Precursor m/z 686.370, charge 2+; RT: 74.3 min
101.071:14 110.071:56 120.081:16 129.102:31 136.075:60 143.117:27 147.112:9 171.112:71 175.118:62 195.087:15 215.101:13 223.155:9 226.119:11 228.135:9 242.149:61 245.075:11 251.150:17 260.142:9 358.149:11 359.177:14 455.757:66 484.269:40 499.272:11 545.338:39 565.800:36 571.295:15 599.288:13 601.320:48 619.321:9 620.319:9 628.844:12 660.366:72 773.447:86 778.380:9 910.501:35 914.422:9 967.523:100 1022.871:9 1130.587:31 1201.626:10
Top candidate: GLAYGHIDTVVAR
ID confidence: confident
Alternative assignments: -
Molecular formula: C61H98N18O18 | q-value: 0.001 | From protein: E3 ubiquitin-protein ligase Praja-1 (Pja1, O55176) | Organism: Mus musculus | Measured neutral mass: 1370.725 Da | Order not fixed by the main ion series: G1-L2, T9-A12
Annotation: y9 967.523 | y7 773.447 | y6 660.366 | b2 171.112 | y8^2 455.757 | y1 175.118 | b3 242.149 | imm. Y 136.075 | imm. H 110.071 | y11^2 601.320 | y9^2 484.269 | y5 545.338 | y10^2 565.800 | y8 910.501 | y10 1130.587 | a2 143.117 | int. HI 251.150 | a6 571.295 | int. GH 195.087 | b6 599.288 | int. YGH 358.149 | y11 1201.626 | int. HI-28 223.155

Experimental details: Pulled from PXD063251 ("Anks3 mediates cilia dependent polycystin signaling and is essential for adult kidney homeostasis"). Taxon: Mus musculus. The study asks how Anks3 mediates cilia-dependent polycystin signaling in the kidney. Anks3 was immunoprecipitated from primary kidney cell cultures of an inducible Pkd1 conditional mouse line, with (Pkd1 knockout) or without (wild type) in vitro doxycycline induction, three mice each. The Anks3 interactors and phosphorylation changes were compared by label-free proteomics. Experimental condition: strain: Pkd1 flox/flox; Pax8rtTA; TetOCre; material: primary kidney cell culture; extract: anti-Anks3 immunoprecipitate, 75 kDa gel band. Digested with trypsin. The mass spectrometer used for acquisition was Q Exactive Plus.